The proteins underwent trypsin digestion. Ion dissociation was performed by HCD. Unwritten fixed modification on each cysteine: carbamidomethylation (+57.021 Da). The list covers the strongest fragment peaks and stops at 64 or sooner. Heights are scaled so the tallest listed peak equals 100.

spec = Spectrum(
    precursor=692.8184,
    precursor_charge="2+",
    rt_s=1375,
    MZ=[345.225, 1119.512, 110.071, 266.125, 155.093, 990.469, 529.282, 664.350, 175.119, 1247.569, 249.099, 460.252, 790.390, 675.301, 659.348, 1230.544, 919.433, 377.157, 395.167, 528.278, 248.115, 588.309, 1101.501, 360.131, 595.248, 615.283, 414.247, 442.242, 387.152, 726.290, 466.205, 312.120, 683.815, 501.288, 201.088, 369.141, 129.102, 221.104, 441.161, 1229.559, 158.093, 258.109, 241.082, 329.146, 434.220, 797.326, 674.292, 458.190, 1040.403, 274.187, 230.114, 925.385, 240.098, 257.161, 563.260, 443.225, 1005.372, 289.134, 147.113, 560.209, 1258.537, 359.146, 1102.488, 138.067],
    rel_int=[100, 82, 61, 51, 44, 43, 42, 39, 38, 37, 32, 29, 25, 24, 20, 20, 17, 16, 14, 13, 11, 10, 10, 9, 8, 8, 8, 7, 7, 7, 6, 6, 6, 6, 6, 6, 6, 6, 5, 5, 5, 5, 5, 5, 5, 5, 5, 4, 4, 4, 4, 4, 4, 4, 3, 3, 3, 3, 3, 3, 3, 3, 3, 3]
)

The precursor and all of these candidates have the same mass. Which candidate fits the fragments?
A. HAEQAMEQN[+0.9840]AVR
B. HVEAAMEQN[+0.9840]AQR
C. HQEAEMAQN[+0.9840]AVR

The answer is C, HQEAEMAQN[+0.9840]AVR.

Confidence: 99%
Peak annotations: imm. H = 110.071 | y1-17 = 158.093 | y1 = 175.119 | internal EA = 201.088 | internal QE-28 = 230.114 | internal QE-18 = 240.098 | b2-18 = 248.115 | b2-17 = 249.099 | y2-17 = 257.161 | internal QE = 258.109 | b2 = 266.125 | y2 = 274.187 | internal QEA = 329.146 | y3 = 345.225 | b3-18 = 377.157 | b3 = 395.167 | y4-18 = 442.242 | y4-17 = 443.225 | internal QEAE = 458.190 | y4 = 460.252 | b4 = 466.205 | y5 = 588.309 | b5 = 595.248 | y11-18^2+ = 615.283 | y6 = 659.348 | p-18^2+ = 683.815 | b6 = 726.290 | y7 = 790.390 | b7 = 797.326 | y8 = 919.433 | b8 = 925.385 | y9 = 990.469 | b9 = 1040.403 | y10-18 = 1101.501 | y10-17 = 1102.488 | y10 = 1119.512 | y11-18 = 1229.559 | y11-17 = 1230.544 | y11 = 1247.569